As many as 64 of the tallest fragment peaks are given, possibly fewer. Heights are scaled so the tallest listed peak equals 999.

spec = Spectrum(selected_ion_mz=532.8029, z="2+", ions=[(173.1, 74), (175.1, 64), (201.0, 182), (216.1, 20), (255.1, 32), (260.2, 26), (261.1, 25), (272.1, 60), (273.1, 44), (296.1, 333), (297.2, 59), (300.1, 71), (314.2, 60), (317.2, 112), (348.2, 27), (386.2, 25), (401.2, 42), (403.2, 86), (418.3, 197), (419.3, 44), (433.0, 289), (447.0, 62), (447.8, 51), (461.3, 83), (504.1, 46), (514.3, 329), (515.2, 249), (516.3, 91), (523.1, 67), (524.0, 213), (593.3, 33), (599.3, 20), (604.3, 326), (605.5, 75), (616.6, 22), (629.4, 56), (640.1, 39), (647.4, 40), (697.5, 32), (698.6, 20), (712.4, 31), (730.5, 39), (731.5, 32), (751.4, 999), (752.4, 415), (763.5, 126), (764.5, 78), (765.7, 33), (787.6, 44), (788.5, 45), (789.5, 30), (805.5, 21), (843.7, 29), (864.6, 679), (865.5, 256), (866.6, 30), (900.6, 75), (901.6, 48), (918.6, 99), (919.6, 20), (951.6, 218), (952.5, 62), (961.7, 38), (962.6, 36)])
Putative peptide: LSIFE(cam)TGIK
Confidence: probable, 90%
Elemental formula: C49H81N11O15; Calculated monoisotopic mass: 1063.5914 Da; Share of listed intensity explained: 71%; Bonds covered: 8 of 8; Measured neutral mass: 1063.591 Da
Ion assignments:
751.4 y6
864.6 y7
752.4 y6 13C
296.1 b3-H2O
604.3 y5
433.0 y7²⁺
865.5 y7 13C
951.6 y8
524.0 prec-H2O²⁺
418.3 y4
201.0 b2
317.2 y3
918.6 b8
461.3 b4
605.5 y5 13C
900.6 b8-H2O
173.1 a2
952.5 y8 13C
314.2 b3
629.4 b5-H2O
901.6 b8-H2O 13C
419.3 y4 13C
401.2 y4-NH3
647.4 b5
730.5 b6-H2O
260.2 y2
805.5 b7
919.6 b8 13C

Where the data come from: Species sampled: Populus tremula x Populus alba. The enzyme used for digestion was trypsin. MS used: LTQ Orbitrap Velos. The fragment scans are low resolution (about ±0.5 m/z).